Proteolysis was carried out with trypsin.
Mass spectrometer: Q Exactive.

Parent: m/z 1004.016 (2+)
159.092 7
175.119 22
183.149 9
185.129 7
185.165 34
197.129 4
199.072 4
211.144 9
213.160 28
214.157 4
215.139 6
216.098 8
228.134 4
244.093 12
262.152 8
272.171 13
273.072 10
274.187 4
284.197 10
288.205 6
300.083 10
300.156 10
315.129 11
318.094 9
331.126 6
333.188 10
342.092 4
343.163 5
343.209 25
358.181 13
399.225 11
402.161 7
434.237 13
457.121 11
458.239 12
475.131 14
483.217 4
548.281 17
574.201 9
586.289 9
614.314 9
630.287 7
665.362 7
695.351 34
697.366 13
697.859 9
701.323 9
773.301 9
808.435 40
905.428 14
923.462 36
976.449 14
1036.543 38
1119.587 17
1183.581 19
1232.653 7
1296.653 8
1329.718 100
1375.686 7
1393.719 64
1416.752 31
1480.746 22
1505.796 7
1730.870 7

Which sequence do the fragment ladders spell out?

The neutral mass of the precursor (m/z 1004.016, 2+) is 2006.017 Da.

y ladder (C-terminus first), start = water + proton (19.018):
y1 175.119: +156.101 = R
y2 262.152: +87.033 = S
y3 333.188: +71.036 = A
y4 434.237: +101.049 = T
y5 548.281: +114.044 = N
y6 695.351: +147.070 = F
y7 808.435: +113.084 = L/I
y8 923.462: +115.027 = D
y9 1036.543: +113.081 = L/I
y10 1183.581: +147.038 = M(+15.99)
y11 1296.653: +113.072 = L/I
y12 1393.719: +97.066 = P
y13 1480.746: +87.027 = S
Step from the last y ion to MH+: 526.28 = unidentified residues

b ladder (N-terminus first), start = proton (1.007):
b2 213.160: +212.153 = a gap that may be L/I + V (this step gives no order)
b3 284.197: +71.037 = A
b4 399.225: +115.028 = D
b6 614.314: +215.089 = a gap that may be N + T, or Q + S (this step gives no order)

Between the cleavages of b 399.225 and y 1480.746, by the precursor mass: 128.06 = Q

Putting the steps together: <212.153>ADQSPLM(ox)LDLFNTASR. This is not a full sequence. L = Leu or Ile.

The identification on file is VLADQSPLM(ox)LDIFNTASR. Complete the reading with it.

212.153 = VL (calculated 212.152)
Its calculated mass is 2006.014 Da, and the precursor gives 2006.017.

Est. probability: 0.99
Peak labels: 175.119 y1, 262.152 y2, 333.188 y3, 434.237 y4, 548.281 y5, 695.351 y6, 808.435 y7, 923.462 y8, 1036.543 y9, 1183.581 y10, 1296.653 y11, 1393.719 y12, 697.366 y12 2+, 1480.746 y13, 213.160 b2, 284.197 b3, 399.225 b4, 614.314 b6, 1119.587 y10-CH4SO, 1329.718 y12-CH4SO, 665.362 y12-CH4SO 2+, 1416.752 y13-CH4SO, 1730.870 y16-CH4SO, 185.165 a2, 183.149 internal PL-CO, 185.129 internal LA, 211.144 internal PL, 216.098 internal QS, 244.093 internal DQ, 300.156 internal LAD, 315.129 internal ADQ, 331.126 internal DQS, 358.181 internal PLM(ox), 402.161 internal ADQS, 586.289 internal PLM(ox)LD